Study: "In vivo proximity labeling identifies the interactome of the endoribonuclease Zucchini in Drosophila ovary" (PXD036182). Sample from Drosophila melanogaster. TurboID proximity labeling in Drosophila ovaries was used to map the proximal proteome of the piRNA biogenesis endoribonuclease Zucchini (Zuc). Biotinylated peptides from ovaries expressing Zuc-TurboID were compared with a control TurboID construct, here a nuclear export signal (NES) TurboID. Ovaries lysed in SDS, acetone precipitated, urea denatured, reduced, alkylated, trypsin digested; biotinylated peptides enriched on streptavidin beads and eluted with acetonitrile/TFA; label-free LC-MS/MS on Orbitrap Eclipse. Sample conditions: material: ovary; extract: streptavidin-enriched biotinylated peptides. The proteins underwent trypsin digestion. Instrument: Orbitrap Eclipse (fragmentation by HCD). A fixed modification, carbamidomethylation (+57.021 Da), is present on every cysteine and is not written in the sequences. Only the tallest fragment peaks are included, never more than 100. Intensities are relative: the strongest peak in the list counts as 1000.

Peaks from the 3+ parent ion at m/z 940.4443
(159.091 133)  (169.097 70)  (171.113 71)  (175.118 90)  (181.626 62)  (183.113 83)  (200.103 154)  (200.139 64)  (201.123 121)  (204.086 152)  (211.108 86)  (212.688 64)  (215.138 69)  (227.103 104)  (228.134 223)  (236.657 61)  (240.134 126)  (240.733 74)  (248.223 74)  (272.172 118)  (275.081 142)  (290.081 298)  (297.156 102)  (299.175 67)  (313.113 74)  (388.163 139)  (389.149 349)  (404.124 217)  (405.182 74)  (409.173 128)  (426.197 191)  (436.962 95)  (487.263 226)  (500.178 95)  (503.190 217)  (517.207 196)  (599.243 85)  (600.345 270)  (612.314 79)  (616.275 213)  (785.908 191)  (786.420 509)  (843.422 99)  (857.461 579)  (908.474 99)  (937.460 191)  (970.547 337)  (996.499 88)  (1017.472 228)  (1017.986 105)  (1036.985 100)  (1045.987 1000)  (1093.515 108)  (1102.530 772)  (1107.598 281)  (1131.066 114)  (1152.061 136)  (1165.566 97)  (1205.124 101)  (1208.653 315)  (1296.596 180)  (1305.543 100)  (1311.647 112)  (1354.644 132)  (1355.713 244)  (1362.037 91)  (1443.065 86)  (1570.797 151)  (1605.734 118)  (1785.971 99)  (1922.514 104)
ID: INCEVIGCSTDSQFTHLAWINTPR 99%
Modified residues: only the fixed ones
Calculated monoisotopic mass: 2818.3167 Da
Precursor error: -2.0 ppm
Share of listed intensity explained: 69%
Cleavages seen: 18 of 23
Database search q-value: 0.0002
What each peak is: 159.091 [immonium W] | 171.113 [IG internal] | 175.118 [y1] | 200.139 [a2] | 211.108 [b2-NH3] | 228.134 [b2] | 272.172 [y2] | 275.081 [NC internal] | 290.081 [CE internal] | 388.163 [b3] | 389.149 [CEV internal] | 404.124 [NCE internal] | 487.263 [y4] | 500.178 [b4-NH3] | 503.190 [NCEV internal] | 517.207 [b4] | 599.243 [b5-NH3] | 600.345 [y5] | 616.275 [b5] | 785.908 [y13++] | 786.420 [y6] | 843.422 [y14++] | 857.461 [y7] | 937.460 [y16++] | 970.547 [y8] | 1036.985 [y18-H2O++] | 1045.987 [y18++] | 1093.515 [y19-H2O++] | 1102.530 [y19++] | 1107.598 [y9] | 1152.061 [y20++] | 1208.653 [y10] | 1296.596 [y22++] | 1355.713 [y11] | 1570.797 [y13]